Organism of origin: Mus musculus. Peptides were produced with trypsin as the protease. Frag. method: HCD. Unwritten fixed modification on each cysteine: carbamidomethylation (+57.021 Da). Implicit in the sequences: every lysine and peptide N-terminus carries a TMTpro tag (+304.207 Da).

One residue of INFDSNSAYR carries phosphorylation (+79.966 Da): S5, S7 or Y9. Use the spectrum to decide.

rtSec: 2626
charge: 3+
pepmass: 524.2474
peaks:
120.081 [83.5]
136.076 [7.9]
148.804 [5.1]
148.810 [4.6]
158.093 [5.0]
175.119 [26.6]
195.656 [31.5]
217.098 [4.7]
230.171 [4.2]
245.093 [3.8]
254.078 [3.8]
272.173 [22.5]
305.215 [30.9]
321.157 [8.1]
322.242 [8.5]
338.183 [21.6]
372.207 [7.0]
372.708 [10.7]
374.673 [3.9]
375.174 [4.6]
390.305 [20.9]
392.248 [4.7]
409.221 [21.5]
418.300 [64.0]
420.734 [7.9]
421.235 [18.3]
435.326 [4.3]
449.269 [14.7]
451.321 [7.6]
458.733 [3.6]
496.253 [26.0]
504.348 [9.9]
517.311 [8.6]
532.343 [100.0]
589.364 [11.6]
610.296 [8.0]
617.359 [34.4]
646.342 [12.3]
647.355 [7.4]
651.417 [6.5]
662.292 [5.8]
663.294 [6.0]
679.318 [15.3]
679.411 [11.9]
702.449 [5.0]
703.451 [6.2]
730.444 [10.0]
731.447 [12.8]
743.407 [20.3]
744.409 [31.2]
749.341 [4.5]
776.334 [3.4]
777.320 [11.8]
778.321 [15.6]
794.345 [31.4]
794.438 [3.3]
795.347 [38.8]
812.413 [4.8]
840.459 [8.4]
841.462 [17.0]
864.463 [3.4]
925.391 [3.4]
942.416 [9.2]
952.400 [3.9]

Take y4 at 496.253 and y5 at 610.296: this evidence fits S5 and not S7. y2 at 338.183, y3 at 409.221 and y4 at 496.253: consistent with S5, not with Y9. Position of the modification: S5. Written out: INFDS[+79.9663]NSAYR.

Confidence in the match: near certain
Ion assignments:
mz,ion
175.119,y1
338.183,y2
409.221,y3
496.253,y4
610.296,y5
418.300,b1
532.343,b2
679.411,b3
794.438,b4
158.093,y1-NH3
321.157,y2-NH3
679.318,y6-H3PO4
794.345,y7-H3PO4
390.305,a1
504.348,a2
651.417,a3
120.081,F immonium
136.076,Y immonium
305.215,cleaved tag
Apparently also in the isolation window: SGPALPPEGTLAR (3+), giving b2 449.269, y5 517.311, b4 617.359, b5 730.444, y7 743.407, y8 840.459